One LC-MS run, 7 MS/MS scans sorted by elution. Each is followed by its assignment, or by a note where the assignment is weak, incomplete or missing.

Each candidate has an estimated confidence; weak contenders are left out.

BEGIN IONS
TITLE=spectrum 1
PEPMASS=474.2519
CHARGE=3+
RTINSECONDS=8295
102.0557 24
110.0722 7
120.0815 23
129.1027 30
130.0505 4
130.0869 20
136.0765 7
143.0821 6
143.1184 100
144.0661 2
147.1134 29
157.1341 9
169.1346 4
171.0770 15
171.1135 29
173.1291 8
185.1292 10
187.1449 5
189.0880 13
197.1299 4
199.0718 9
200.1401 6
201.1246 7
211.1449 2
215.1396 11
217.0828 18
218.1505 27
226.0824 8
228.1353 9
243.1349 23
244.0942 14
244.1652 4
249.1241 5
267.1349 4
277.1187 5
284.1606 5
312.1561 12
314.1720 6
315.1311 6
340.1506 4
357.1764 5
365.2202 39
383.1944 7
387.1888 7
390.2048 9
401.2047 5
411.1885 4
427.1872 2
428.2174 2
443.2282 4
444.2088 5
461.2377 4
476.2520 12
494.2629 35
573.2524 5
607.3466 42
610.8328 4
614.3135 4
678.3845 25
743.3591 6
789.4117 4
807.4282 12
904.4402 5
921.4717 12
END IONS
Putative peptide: AVN[Deamidated]TLNEALEFAK
Chance of being right: 0.99
Could also be: none
Molecular formula: C63H101N15O22; Precursor error: +6.5 ppm; Protein's organism: Homo sapiens; Neutral mass: 1419.734 Da; Order not fixed by the main ion series: A1-V2, N3-T4
Assigned peaks: a2 at 143.1184, y5 at 607.3466, y3 at 365.2202, y4 at 494.2629, y1-H2O at 129.1027, y1 at 147.1134, b2 at 171.1135, y2 at 218.1505, y6 at 678.3845, immonium E at 102.0557, immonium F at 120.0815, internal-LE at 243.1349, y1-NH3 at 130.0869, internal-N[Deamidated]T at 217.0828, internal-NE at 244.0942, internal-N[Deamidated]T-CO at 189.0880, y7 at 807.4282, y4-H2O at 476.2520, y8 at 921.4717, internal-TL at 215.1396, internal-AL at 185.1292, internal-AL-CO at 157.1341, internal-N[Deamidated]T-H2O at 199.0718, internal-LN at 228.1353, internal-LEF at 390.2048, internal-NE-H2O at 226.0824, b4 at 387.1888, y2-NH3 at 201.1246, internal-NEA at 315.1311, internal-EAL at 314.1720, y2-H2O at 200.1401, b7 at 743.3591, internal-N[Deamidated]TLN at 444.2088, internal-TL-CO at 187.1449, internal-EF at 277.1187, internal-EF-CO at 249.1241, y8-NH3 at 904.4402, internal-LNE at 357.1764, y7-H2O at 789.4117, y8^2 at 461.2377, internal-TL-H2O at 197.1299, b6 at 614.3135, internal-LNEA at 428.2174

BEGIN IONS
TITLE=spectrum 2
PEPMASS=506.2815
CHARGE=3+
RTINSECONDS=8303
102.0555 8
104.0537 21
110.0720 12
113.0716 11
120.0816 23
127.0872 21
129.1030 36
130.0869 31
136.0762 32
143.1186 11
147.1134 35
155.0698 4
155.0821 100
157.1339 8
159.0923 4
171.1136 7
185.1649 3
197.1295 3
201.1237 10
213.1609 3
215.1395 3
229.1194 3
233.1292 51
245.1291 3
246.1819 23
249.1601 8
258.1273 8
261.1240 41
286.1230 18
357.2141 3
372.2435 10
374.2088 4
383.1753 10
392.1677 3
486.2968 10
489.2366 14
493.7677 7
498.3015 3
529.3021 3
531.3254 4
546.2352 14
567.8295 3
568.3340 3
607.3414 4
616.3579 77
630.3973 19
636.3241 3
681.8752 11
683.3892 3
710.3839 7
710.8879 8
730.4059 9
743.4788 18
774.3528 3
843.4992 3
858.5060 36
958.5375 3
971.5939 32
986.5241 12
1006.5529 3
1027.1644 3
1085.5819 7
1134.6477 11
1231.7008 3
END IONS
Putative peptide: PGMPYLDIVREVK
Chance of being right: 0.99
Could also be: none
Molecular formula: C69H113N17O19S; Precursor error: +7.1 ppm; Protein's organism: Homo sapiens; Neutral mass: 1515.823 Da; Order not fixed by the main ion series: R10-E11
Assigned peaks: b2 at 155.0821, y10^2 at 616.3579, internal-PY-CO at 233.1292, internal-PY at 261.1240, y1-H2O at 129.1030, y7 at 858.5060, y1 at 147.1134, y8 at 971.5939, immonium Y at 136.0762, y1-NH3 at 130.0869, y2 at 246.1819, immonium M at 104.0537, a2 at 127.0872, y5 at 630.3973, b3 at 286.1230, y6 at 743.4788, b5 at 546.2352, internal-PYLD at 489.2366, y11^2 at 681.8752, y9 at 1134.6477, internal-LD-CO at 201.1237, y8^2 at 486.2968, b4 at 383.1753, y6^2 at 372.2435, a3 at 258.1273, y12^2 M+1 at 710.8879, immonium E at 102.0555, y12^2 at 710.3839, internal-PYL at 374.2088, y4 at 531.3254, y10 at 1231.7008, y9^2 M+1 at 568.3340, b11^2 at 636.3241, internal-IV at 213.1609, y3-H2O at 357.2141, y9^2 at 567.8295, internal-MPY at 392.1677, b7 at 774.3528, internal-IV-CO at 185.1649, internal-IVRE at 498.3015, internal-LD at 229.1194

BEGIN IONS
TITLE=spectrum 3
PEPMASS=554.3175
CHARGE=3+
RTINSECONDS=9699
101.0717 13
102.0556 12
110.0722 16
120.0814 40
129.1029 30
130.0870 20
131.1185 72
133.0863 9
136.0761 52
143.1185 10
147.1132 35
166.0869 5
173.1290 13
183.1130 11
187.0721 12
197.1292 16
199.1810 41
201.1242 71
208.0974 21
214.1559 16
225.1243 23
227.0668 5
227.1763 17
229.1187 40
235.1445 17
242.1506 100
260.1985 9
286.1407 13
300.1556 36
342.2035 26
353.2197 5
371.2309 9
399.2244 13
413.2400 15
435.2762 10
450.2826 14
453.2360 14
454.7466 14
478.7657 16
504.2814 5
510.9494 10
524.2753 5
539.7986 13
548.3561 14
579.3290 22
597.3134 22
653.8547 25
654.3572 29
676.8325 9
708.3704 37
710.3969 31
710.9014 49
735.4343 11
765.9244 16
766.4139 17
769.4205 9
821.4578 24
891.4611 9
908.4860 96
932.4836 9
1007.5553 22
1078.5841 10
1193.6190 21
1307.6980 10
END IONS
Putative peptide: LQILDAVSLEERFK
Chance of being right: 0.99
Could also be: none
Molecular formula: C75H125N19O23; Precursor error: +6.7 ppm; Protein's organism: Homo sapiens; Neutral mass: 1659.931 Da; Order not fixed by the main ion series: L1-Q2, R12-F13
Assigned peaks: b2 at 242.1506, y7 at 908.4860, internal-SL at 201.1242, y12^2 M+1 at 710.9014, internal-IL-CO at 199.1810, immonium F at 120.0814, internal-LD at 229.1187, y5 at 708.3704, internal-LDA at 300.1556, y1 at 147.1132, y12^2 at 710.3969, y1-H2O at 129.1029, y11^2 M+1 at 654.3572, internal-ILD at 342.2035, y11^2 at 653.8547, y6 at 821.4578, b2-NH3 at 225.1243, y10^2 at 597.3134, y8 at 1007.5553, y4 at 579.3290, y10 at 1193.6190, y1-NH3 at 130.0870, internal-IL at 227.1763, a2 at 214.1559, internal-ILDA at 413.2400, y3 at 450.2826, y7^2 at 454.7466, internal-SL-CO at 173.1290, internal-LDAV at 399.2244, internal-DAV at 286.1407, immonium Q at 101.0717, y9^2 at 539.7986, immonium E at 102.0556, internal-DA at 187.0721, internal-SL-H2O at 183.1130, y9 at 1078.5841, y7-NH3 at 891.4611, internal-AVSL at 371.2309, y8^2 at 504.2814

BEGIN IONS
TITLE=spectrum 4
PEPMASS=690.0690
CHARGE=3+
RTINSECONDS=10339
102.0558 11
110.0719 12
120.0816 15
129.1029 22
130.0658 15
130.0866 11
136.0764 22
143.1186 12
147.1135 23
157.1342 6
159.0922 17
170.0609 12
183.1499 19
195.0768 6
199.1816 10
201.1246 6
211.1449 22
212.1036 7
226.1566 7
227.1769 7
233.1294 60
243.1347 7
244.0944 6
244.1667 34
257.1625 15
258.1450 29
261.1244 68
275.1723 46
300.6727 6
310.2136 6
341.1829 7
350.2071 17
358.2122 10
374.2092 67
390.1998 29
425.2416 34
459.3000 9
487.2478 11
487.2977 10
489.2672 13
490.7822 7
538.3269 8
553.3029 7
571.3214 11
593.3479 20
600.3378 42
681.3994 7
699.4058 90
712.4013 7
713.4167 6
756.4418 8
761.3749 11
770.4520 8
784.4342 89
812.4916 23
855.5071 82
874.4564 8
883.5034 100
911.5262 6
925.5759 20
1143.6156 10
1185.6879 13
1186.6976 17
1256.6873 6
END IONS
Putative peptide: TRIAEVGGVPYLLPLVN[Deamidated]QK
Chance of being right: 0.99
Could also be: none
Molecular formula: C95H158N24O27; Precursor error: +6.0 ppm; Protein's organism: Homo sapiens; Neutral mass: 2067.185 Da; Order not fixed by the main ion series: T1-E5, V6-G8, P14-L15
Assigned peaks: b9 at 883.5034, y6 at 699.4058, b8 at 784.4342, a9 at 855.5071, internal-PY at 261.1244, internal-PYL at 374.2092, internal-PY-CO at 233.1294, y2 at 275.1723, internal-PLVN[Deamidated] at 425.2416, y2-NH3 at 258.1450, y3 at 390.1998, y1 at 147.1135, y7 at 812.4916, y1-H2O at 129.1029, internal-LP at 211.1449, immonium Y at 136.0764, y8 at 925.5759, y10^2 at 593.3479, internal-LP-CO at 183.1499, y10 M+1 at 1186.6976, y6^2 at 350.2071, y2-H2O at 257.1625, y10 at 1185.6879, y4 at 489.2672, b5 at 571.3214, immonium E at 102.0558, y1-NH3 at 130.0866, b11 at 1143.6156, internal-LL-CO at 199.1816, a8 at 756.4418, b10^2 at 490.7822, internal-PLVN[Deamidated]Q at 553.3029, internal-LL at 227.1769, internal-N[Deamidated]Q at 244.0944, internal-PLV at 310.2136

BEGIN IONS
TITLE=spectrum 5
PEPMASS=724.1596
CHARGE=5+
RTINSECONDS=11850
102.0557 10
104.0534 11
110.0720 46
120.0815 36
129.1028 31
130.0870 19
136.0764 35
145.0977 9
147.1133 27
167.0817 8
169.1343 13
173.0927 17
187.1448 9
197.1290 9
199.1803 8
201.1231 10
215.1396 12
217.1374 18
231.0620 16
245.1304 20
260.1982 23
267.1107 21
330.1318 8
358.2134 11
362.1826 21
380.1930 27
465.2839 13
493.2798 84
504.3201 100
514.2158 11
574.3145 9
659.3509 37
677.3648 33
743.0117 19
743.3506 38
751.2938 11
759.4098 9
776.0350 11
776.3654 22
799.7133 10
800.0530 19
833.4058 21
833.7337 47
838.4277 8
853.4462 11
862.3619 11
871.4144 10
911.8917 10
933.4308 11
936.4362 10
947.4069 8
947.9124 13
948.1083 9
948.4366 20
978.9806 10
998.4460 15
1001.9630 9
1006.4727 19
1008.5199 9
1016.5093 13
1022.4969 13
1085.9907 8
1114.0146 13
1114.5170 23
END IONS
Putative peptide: HELLPSVN[Deamidated]DITAVGPAHFYATNDHYFSDPFLK
Chance of being right: 0.50
Could also be: HELLPSVNDITAVGPAHFYATN[Deamidated]DHYFSDPFLK (0.35)
Protein's organism: Homo sapiens; Neutral mass: 3615.762 Da
Assigned peaks for the leading candidate: y4 at 504.3201, b4 at 493.2798, y22^3 M+1 at 833.7337, immonium H at 110.0720, y19^3 M+1 at 743.3506, b6-H2O at 659.3509, immonium F at 120.0815, immonium Y at 136.0764, b6 at 677.3648, y1-H2O at 129.1028, b3 at 380.1930, y1 at 147.1133, y19^2 M+1 at 1114.5170, y2 at 260.1982, y20^3 M+1 at 776.3654, b2 at 267.1107, b3-H2O at 362.1826, y22^3 at 833.4058, internal-PF at 245.1304, b9 at 1006.4727, y21^3 M+1 at 800.0530, y1-NH3 at 130.0870, y19^3 at 743.0117, internal-TA at 173.0927, internal-N[Deamidated]D at 231.0620, a4 at 465.2839, y19^2 at 1114.0146, y8 at 1016.5093, internal-IT at 215.1396, internal-PSVN[Deamidated]D at 514.2158, internal-PFL at 358.2134, y7 at 853.4462, y20^3 at 776.0350, y21^3 at 799.7133, immonium E at 102.0557, internal-TA-CO at 145.0977, internal-IT-CO at 187.1448, internal-IT-H2O at 197.1290, internal-VN[Deamidated]D at 330.1318

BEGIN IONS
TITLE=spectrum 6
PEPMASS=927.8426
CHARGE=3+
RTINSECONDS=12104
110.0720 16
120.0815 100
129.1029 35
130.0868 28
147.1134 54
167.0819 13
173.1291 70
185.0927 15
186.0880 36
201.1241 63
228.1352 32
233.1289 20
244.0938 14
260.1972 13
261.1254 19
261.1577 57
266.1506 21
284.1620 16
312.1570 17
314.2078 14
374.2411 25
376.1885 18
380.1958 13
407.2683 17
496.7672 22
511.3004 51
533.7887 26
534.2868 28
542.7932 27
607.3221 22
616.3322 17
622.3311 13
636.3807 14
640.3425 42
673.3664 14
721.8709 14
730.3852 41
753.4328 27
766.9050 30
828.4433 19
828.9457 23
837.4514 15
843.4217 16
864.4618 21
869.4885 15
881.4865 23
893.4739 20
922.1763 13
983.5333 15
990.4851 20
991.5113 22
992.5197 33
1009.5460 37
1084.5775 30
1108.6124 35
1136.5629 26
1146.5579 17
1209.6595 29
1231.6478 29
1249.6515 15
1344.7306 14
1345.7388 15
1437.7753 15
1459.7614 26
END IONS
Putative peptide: SLIGVRNENTFLDLTVQQIEHLNK
Chance of being right: 0.99
Could also be: none
Molecular formula: C122H201N35O39; Precursor error: +8.6 ppm; Protein's organism: Homo sapiens; Neutral mass: 2780.506 Da; Order not fixed by the main ion series: S1-L2, G4-E8
Assigned peaks: immonium F at 120.0815, a2 at 173.1291, b2 at 201.1241, y2 at 261.1577, y1 at 147.1134, y4 at 511.3004, y5 at 640.3425, b13^2 at 730.3852, y8 at 1009.5460, y9 at 1108.6124, y1-H2O at 129.1029, y8-NH3 at 992.5197, internal-VQ at 228.1352, b10 at 1084.5775, y10 at 1209.6595, b11 at 1231.6478, b10-H2O^2 M+1 at 534.2868, y1-NH3 at 130.0868, y6 at 753.4328, b10^2 at 542.7932, b10-H2O^2 at 533.7887, b13 at 1459.7614, y3 at 374.2411, y7 at 881.4865, b15-H2O^2 M+1 at 828.9457, b11-H2O^2 at 607.3221, y8-NH3^2 at 496.7672, y7-NH3 at 864.4618, b15-H2O^2 at 828.4433, internal-FLD at 376.1885, b11^2 at 616.3322, immonium H at 110.0720, b9 at 983.5333, b15^2 at 837.4514, b12 M+1 at 1345.7388, b8 at 869.4885, y12 at 1437.7753, b13-NH3^2 at 721.8709, internal-NE at 244.0938, b12 at 1344.7306, b3 at 314.2078, y5-H2O at 622.3311, internal-IEH at 380.1958

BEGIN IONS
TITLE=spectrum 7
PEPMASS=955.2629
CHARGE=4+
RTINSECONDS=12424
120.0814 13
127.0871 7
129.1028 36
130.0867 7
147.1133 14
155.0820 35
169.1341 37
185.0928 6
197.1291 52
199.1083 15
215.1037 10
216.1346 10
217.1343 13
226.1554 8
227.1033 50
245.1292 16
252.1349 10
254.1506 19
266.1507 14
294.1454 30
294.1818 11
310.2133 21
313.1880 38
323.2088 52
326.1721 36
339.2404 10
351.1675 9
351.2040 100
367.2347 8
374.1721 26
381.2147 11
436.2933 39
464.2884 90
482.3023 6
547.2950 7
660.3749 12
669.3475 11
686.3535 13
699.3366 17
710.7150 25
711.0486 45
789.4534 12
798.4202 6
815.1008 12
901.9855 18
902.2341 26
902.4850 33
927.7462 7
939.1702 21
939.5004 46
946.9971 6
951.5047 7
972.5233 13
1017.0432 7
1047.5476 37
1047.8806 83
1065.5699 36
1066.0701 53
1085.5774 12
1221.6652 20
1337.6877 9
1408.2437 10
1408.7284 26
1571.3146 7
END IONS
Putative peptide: [Acetyl]-ATPGPVIPEVPFEPSKPPVIEGLSPTVYRNPESFK
Chance of being right: 0.90
Could also be: none
Molecular formula: C178H273N41O52; Precursor error: +6.5 ppm; Protein's organism: Homo sapiens; Neutral mass: 3817.022 Da; Order not fixed by the main ion series: A1-T2, P3-I7, P8-V10, P11-E13, P14-K16, P18-S24, P25-E32
Assigned peaks: internal-PGPV at 351.2040, internal-PGPVI at 464.2884, y28^3 M+1 at 1047.8806, y19^2 M+1 at 1066.0701, internal-KPP at 323.2088, y25^3 M+1 at 939.5004, y19^3 M+1 at 711.0486, internal-PSK at 313.1880, y28^3 at 1047.5476, internal-PEV at 326.1721, y19^2 at 1065.5699, y1-H2O at 129.1028, b3-H2O at 294.1454, internal-PFE at 374.1721, y19^3 at 710.7150, internal-PVI at 310.2133, y25^3 at 939.1702, y22^2 at 1221.6652, internal-GPV at 254.1506, internal-PEVPFE at 699.3366, y1 at 147.1133, immonium F at 120.0814, internal-PFEPSK at 686.3535, b7-H2O at 660.3749, y2 at 294.1818, y3 at 381.2147, y11^2 at 669.3475, b2 at 215.1037, y25^2 at 1408.2437, internal-PGP at 252.1349, b4-H2O at 351.1675, y11 at 1337.6877, internal-GPVI at 367.2347, y1-NH3 at 130.0867, b6-H2O at 547.2950, y18^2 at 1017.0432

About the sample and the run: Origin (species): Homo sapiens. Sample details: method: Q Exactive, LC-MS/MS. The digest was prepared with trypsin. Fragmentation method: HCD.